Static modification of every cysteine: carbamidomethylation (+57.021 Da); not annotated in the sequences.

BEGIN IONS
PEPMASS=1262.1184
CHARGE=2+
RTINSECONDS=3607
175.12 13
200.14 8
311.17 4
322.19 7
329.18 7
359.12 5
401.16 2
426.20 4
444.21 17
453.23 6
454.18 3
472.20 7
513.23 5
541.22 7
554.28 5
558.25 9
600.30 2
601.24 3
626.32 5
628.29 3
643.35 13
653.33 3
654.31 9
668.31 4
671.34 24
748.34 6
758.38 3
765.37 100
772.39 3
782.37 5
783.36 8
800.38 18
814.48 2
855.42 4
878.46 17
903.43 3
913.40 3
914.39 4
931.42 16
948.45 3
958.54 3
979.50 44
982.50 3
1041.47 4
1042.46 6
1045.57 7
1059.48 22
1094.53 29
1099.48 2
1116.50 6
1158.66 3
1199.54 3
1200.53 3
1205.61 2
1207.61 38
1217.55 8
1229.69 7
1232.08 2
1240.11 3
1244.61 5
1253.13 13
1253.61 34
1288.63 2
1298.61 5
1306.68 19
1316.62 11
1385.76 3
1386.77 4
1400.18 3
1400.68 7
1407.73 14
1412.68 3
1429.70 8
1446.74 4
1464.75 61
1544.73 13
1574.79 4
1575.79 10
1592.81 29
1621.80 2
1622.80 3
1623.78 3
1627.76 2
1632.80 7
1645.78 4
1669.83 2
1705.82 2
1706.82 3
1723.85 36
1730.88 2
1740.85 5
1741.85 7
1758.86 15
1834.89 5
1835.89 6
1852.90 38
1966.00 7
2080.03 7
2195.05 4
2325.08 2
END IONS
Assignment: AKEDNIEMQGTVLDTLPNTMFR
Certainty: almost certain, 99%
Molecular formula: C107H175N29O37S2
Precursor mass error: +3.1 ppm
Intensity explained: 87%
Cleavages seen: 20 of 21
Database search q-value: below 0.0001
Taxon: Photorhabdus laumondii
Neutral mass: 2522.222 Da
Residues whose order the peaks leave open: A1-K2
Annotated peaks: 765.37 = y6 | 1464.75 = y13 | 979.50 = y8 | 1852.90 = y16 | 1207.61 = y10 | 1723.85 = y15 | 1253.61 = prec-NH3++ | 1592.81 = y14 | 1094.53 = y9 | 671.34 = b6 | 1059.48 = b9 | 1306.68 = y11 | 800.38 = b7 | 444.21 = b4 | 878.46 = y7 | 931.42 = b8 | 1758.86 = b16 | 1407.73 = y12 | 643.35 = a6 | 175.12 = y1 | 1544.73 = b14 | 1316.62 = b12 | 1575.79 = y14-NH3 | 654.31 = b6-NH3 | 558.25 = b5 | 200.14 = b2 | 1217.55 = b11 | 1429.70 = b13 | 783.36 = b7-NH3 | 2080.03 = y18 | 541.22 = b5-NH3 | 472.20 = internal EDNI | 329.18 = b3 | 322.19 = y2 | 1741.85 = b16-NH3 | 748.34 = y6-NH3 | 1835.89 = y16-H2O isotope | 453.23 = y3 | 1116.50 = b10 | 1042.46 = b9-NH3 | 1298.61 = b12-H2O | 554.28 = y4 | 359.12 = internal EDN | 1740.85 = b16-H2O | 782.37 = b7-H2O | 1834.89 = y16-H2O | 1645.78 = b15 | 914.39 = b8-NH3 | 1041.47 = b9-H2O | 426.20 = b4-H2O | 2195.05 = y19 | 1446.74 = y13-H2O | 1574.79 = y14-H2O | 668.31 = y5 | 311.17 = b3-H2O | 772.39 = a7 | 913.40 = b8-H2O | 1200.53 = b11-H2O isotope | 1199.54 = b11-H2O | 653.33 = b6-H2O | 1706.82 = y15-NH3 | 903.43 = a8 | 1412.68 = b13-NH3 | 1099.48 = b10-NH3 | 1627.76 = b15-H2O | 1288.63 = a12 | 1730.88 = a16

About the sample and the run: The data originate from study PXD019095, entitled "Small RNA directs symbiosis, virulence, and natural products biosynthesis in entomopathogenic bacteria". The sample comes from Photorhabdus laumondii. Cleaved with trypsin. Spectra were acquired on Q Exactive.